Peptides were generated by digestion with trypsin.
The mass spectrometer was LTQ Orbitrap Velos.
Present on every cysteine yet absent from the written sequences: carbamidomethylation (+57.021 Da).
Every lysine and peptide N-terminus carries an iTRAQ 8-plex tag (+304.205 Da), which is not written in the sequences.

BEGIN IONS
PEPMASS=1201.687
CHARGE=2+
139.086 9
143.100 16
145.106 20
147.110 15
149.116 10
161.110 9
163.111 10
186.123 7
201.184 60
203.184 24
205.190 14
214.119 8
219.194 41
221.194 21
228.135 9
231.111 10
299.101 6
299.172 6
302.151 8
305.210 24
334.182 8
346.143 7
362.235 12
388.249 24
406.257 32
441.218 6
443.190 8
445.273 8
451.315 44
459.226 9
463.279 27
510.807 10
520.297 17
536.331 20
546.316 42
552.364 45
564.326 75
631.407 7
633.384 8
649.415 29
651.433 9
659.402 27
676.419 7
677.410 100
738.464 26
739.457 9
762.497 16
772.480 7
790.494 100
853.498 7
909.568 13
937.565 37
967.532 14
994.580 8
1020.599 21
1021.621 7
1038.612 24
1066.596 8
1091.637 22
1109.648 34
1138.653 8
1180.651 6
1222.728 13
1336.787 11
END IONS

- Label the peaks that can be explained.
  [(451.315, "y1 +K"), (552.364, "y2 +T"), (651.433, "y3 +V"), (738.464, "y4 +S"), (853.498, "y5 +D"), (967.532, "y6 +N"), (1066.596, "y7 +V"), (1180.651, "y8 +N"), (406.257, "b1 +T"), (463.279, "b2 +G"), (564.326, "b3 +T"), (677.410, "b4 +L"), (790.494, "b5 +L"), (937.565, "b6 +F"), (1038.612, "b7 +T"), (1109.648, "b8 +A"), (1222.728, "b9 +I"), (1336.787, "b10 +N"), (445.273, "b2-18"), (546.316, "b3-18"), (659.402, "b4-18"), (772.480, "b5-18"), (1020.599, "b7-18"), (1091.637, "b8-18"), (536.331, "a3"), (649.415, "a4"), (762.497, "a5"), (909.568, "a6"), (186.123, "int. NV-28"), (214.119, "int. NV"), (228.135, "int. IN"), (299.172, "int. AIN"), (443.190, "int. NVND"), (305.210, "cleaved tag")]

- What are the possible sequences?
  TGTLLFTAINVNDSVTK - 0.99

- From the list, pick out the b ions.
  b1, b2, b3, b4, b5, b6, b7, b8, b9 and b10.

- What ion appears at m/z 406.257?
  The signal at m/z 406.257 is annotated b1: the first residue (T), charge 1+.

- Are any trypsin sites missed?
  No, none.

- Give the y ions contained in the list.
  y1, y2, y3, y4, y5, y6, y7 and y8.